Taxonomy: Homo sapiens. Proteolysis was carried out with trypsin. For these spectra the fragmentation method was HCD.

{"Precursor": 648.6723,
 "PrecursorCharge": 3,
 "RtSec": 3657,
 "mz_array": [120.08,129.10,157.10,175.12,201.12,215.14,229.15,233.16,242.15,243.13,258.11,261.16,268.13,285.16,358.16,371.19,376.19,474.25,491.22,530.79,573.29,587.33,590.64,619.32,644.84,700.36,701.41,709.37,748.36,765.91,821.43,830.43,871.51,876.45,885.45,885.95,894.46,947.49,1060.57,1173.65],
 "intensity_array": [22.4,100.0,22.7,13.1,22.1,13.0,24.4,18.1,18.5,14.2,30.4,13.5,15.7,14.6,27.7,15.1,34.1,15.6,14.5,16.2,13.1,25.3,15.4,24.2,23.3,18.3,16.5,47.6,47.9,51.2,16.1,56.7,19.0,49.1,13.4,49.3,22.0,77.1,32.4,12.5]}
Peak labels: 175.12 (y1 +R) | 376.19 (y3 +NS) | 491.22 (y4 +D) | 619.32 (y5 +K) | 748.36 (y6 +E) | 876.45 (y7 +K) | 947.49 (y8 +A) | 474.25 (y8++) | 1060.57 (y9 +L) | 530.79 (y9++) | 1173.65 (y10 +L) | 587.33 (y10++) | 644.84 (y11++ +D) | 709.37 (y12++ +E) | 765.91 (y13++ +L) | 830.43 (y14++ +E) | 894.46 (y15++ +Q) | 157.10 (b1 +[Carbamyl]-I) | 285.16 (b2 +Q) | 885.45 (b15++) | 700.36 (y12-H2O++) | 821.43 (y14-H2O++) | 885.95 (y15-NH3++) | 268.13 (b2-NH3) | 129.10 (a1) | 215.14 (internal EL-CO) | 243.13 (internal EL) | 258.11 (internal QE) | 358.16 (internal LED) | 371.19 (internal QEL)
Matches: {"[Carbamyl]-IQELEDLLAKEKDNSR": "99%"}
Formula: C81H138N24O31
Calculated mass: 1942.9960 Da
Intensity explained: 83%
From protein: Lamin-B1 (LMNB1, P20700)
Measured neutral mass: 1942.995 Da
Residues the ladder does not order: N14-S15